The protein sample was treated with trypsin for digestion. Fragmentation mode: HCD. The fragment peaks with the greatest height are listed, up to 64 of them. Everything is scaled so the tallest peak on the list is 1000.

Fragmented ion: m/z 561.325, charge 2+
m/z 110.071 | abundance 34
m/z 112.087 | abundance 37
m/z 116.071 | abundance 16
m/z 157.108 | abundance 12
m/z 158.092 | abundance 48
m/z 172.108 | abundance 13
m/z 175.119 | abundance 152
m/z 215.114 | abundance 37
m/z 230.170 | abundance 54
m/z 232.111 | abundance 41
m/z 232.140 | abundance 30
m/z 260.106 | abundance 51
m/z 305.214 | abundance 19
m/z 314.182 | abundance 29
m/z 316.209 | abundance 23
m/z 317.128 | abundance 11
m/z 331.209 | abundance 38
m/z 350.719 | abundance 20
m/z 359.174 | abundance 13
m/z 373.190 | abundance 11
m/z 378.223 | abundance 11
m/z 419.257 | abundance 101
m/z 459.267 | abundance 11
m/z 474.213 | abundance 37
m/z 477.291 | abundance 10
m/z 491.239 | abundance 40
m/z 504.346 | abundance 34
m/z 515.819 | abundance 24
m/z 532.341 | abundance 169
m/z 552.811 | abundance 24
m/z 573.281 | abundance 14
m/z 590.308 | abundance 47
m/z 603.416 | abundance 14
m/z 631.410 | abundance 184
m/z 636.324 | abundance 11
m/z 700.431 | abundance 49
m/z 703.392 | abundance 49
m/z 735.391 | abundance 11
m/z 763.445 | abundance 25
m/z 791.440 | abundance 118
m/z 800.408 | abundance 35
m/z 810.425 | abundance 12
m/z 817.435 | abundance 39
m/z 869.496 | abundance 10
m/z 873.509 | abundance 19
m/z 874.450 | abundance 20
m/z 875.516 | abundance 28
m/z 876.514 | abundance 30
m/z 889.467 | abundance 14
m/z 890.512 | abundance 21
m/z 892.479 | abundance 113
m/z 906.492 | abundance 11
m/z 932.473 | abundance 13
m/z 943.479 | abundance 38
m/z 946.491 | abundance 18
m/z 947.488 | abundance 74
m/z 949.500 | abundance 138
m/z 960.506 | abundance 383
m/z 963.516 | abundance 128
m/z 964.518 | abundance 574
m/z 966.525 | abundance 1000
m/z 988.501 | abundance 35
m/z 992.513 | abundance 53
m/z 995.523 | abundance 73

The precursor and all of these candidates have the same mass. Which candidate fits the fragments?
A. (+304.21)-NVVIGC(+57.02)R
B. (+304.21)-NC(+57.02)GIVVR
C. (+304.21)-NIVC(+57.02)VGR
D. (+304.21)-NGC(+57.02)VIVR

Candidate C. The counts of b and y ions that match are 3 for A, 3 for B, 11 for C and 4 for D.

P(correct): 99%
Fragment assignments:
| m/z | ion |
|---|---|
| 112.087 | imm R-NH3 |
| 157.108 | y1-H2O |
| 158.092 | y1-NH3 |
| 175.119 | y1 |
| 215.114 | y2-NH3 |
| 232.140 | y2 |
| 305.214 | cleaved tag |
| 314.182 | y3-NH3 |
| 317.128 | internal C(+57.02)VG |
| 331.209 | y3 |
| 359.174 | internal VC(+57.02)V |
| 373.190 | internal IVC(+57.02) |
| 419.257 | b1 |
| 474.213 | y4-NH3 |
| 491.239 | y4 |
| 504.346 | a2 |
| 532.341 | b2 |
| 552.811 | prec-NH3 2+ |
| 573.281 | y5-NH3 |
| 590.308 | y5 |
| 603.416 | a3 |
| 631.410 | b3 |
| 703.392 | y6 |
| 763.445 | a4 |
| 791.440 | b4 |
| 890.512 | b5 |